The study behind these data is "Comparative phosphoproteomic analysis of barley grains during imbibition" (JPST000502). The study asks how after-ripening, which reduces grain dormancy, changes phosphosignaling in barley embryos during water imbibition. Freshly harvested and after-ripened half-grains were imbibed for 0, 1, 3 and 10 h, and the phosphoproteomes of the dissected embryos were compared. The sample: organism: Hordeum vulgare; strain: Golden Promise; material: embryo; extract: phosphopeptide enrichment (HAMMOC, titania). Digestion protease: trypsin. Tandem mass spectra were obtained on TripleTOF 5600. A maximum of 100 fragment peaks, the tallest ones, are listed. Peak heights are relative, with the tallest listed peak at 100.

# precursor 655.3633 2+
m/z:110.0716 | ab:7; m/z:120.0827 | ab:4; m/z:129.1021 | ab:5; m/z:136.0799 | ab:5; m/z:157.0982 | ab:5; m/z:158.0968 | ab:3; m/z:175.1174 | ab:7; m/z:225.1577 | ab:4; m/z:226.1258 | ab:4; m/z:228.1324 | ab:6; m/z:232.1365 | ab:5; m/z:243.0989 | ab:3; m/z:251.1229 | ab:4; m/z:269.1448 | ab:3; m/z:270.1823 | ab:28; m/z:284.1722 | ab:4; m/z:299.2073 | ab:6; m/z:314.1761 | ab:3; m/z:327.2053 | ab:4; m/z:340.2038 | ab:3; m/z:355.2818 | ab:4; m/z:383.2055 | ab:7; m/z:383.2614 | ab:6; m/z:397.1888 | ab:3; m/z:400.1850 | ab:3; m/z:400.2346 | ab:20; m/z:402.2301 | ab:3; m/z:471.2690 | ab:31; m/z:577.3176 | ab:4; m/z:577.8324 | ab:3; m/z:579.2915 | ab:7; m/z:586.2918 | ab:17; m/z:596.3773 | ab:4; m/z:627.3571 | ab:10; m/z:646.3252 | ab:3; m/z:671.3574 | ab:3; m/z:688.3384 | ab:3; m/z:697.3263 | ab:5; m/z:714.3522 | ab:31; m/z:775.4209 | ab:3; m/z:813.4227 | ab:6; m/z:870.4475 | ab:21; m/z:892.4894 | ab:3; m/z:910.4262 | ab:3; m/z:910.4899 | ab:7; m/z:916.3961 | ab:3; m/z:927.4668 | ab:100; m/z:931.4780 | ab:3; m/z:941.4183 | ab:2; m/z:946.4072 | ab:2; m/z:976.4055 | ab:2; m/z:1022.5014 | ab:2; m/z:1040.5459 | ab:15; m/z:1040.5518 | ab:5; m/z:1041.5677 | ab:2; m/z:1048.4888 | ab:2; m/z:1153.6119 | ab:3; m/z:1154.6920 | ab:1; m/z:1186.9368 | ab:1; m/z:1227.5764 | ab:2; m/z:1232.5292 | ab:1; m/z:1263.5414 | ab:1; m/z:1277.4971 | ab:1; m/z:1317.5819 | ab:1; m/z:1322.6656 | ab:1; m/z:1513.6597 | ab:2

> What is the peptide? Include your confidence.
- GVLLGGVQDAPAGR (prob. 99%)

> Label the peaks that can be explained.
  175.1174 y1
  232.1365 y2
  400.2346 y4
  471.2690 y5
  586.2918 y6
  714.3522 y7
  813.4227 y8
  870.4475 y9
  927.4668 y10
  1040.5459 y11
  1153.6119 y12
  577.3176 y12^2
  157.0982 b2
  270.1823 b3
  383.2614 b4
  596.3773 b7
  910.4899 b10
  383.2055 y4-NH3
  697.3263 y7-NH3
  910.4262 y10-NH3
  892.4894 b10-H2O
  129.1021 a2
  228.1324 VQ internal
  327.2053 LGGV internal
  400.1850 GVQD internal

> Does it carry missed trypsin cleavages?
It has none.